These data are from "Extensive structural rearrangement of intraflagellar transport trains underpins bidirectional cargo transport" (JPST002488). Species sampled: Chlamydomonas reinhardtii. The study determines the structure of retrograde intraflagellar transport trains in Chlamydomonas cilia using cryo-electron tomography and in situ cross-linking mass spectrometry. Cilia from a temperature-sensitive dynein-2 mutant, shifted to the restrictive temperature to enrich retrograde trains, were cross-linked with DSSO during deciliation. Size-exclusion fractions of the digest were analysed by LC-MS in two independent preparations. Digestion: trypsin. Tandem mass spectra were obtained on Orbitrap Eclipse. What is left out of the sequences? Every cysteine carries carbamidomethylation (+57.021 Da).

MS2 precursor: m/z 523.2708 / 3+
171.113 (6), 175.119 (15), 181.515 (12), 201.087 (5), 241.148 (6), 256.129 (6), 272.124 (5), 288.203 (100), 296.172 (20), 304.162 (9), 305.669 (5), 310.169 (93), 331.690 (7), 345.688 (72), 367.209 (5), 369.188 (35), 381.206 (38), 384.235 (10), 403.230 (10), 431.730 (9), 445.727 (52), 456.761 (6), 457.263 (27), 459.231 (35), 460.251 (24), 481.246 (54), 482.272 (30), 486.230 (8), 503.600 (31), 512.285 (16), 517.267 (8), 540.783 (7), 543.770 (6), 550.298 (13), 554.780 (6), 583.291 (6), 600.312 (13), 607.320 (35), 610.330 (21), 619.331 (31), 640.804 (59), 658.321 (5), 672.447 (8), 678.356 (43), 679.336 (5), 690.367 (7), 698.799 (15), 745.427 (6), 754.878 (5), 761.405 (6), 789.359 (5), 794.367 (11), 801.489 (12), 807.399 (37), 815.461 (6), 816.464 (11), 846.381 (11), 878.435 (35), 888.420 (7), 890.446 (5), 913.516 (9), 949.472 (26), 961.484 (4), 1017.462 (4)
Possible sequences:
* RPDIHAAEAFGDLR 99%
PTMs: none; Formula: C68H106N22O21; Monoisotopic mass: 1566.7903 Da; Precursor mass error: +0.2 ppm; Intensity explained: 70%; Cleavages seen: 11 of 13; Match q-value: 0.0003; Source protein: Flagellar associated protein (CHLRE_12g536600v5, A0A2K3D574); Location: 2047-2060; Measured neutral mass: 1566.791 Da
Peak identities:
171.113 (6) [?], 175.119 (15) [y1], 181.515 (12) [?], 201.087 (5) [internal AE], 241.148 (6) [?], 256.129 (6) [?], 272.124 (5) [internal AAE], 288.203 (100) [y2], 296.172 (20) [?], 304.162 (9) [y5^2+], 305.669 (5) [?], 310.169 (93) [b5^2+], 331.690 (7) [?], 345.688 (72) [b6^2+], 367.209 (5) [?], 369.188 (35) [b3], 381.206 (38) [b7^2+], 384.235 (10) [?], 403.230 (10) [y3], 431.730 (9) [?], 445.727 (52) [b8^2+], 456.761 (6) [?], 457.263 (27) [?], 459.231 (35) [?], 460.251 (24) [y4], 481.246 (54) [b9^2+], 482.272 (30) [b4], 486.230 (8) [?], 503.600 (31) [?], 512.285 (16) [?], 517.267 (8) [prec-18^3+], 540.783 (7) [?], 543.770 (6) [y10^2+], 550.298 (13) [?], 554.780 (6) [b10^2+], 583.291 (6) [b11^2+], 600.312 (13) [y11^2+], 607.320 (35) [y5], 610.330 (21) [?], 619.331 (31) [b5], 640.804 (59) [b12^2+], 658.321 (5) [?], 672.447 (8) [?], 678.356 (43) [y6], 679.336 (5) [?], 690.367 (7) [b6], 698.799 (15) [?], 745.427 (6) [?], 754.878 (5) [?], 761.405 (6) [b7], 789.359 (5) [?], 794.367 (11) [?], 801.489 (12) [?], 807.399 (37) [y7], 815.461 (6) [?], 816.464 (11) [?], 846.381 (11) [?], 878.435 (35) [y8], 888.420 (7) [?], 890.446 (5) [b8], 913.516 (9) [?], 949.472 (26) [y9], 961.484 (4) [b9], 1017.462 (4) [?]
Probably mixed in: GRVAPEYDEFVER/3 at m/z 522.92, with b4 = 384.24 | y4 = 550.30 | b6 = 610.33 | y5 = 679.34 | y6 = 794.37 | b8 = 888.42 | b9 = 1017.46